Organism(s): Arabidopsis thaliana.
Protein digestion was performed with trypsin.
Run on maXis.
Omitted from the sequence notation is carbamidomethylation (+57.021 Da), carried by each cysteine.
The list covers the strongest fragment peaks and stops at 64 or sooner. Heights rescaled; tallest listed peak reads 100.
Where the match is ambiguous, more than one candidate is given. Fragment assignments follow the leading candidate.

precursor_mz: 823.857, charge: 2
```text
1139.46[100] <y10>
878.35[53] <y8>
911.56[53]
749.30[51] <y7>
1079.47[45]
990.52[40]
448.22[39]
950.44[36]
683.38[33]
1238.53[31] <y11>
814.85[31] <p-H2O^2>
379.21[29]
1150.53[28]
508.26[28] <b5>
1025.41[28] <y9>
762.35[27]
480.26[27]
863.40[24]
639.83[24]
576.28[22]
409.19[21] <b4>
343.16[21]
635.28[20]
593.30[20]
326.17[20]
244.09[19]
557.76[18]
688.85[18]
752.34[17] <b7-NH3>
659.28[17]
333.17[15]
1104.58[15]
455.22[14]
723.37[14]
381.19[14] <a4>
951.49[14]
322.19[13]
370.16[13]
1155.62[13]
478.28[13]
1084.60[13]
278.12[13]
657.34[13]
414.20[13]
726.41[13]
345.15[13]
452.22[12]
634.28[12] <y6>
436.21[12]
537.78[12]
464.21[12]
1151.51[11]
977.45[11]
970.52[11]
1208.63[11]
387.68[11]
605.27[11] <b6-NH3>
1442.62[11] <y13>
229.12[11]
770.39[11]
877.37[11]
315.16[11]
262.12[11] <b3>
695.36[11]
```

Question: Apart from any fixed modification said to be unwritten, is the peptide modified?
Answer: Yep: deamidation on N9.

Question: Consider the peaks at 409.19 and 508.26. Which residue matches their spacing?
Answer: For a gap of 99.07, the match is valine (V), with residue mass 99.07.

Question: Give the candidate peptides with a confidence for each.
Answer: {"GFGFVNFEN(+0.98)SDDAAR": "near certain"}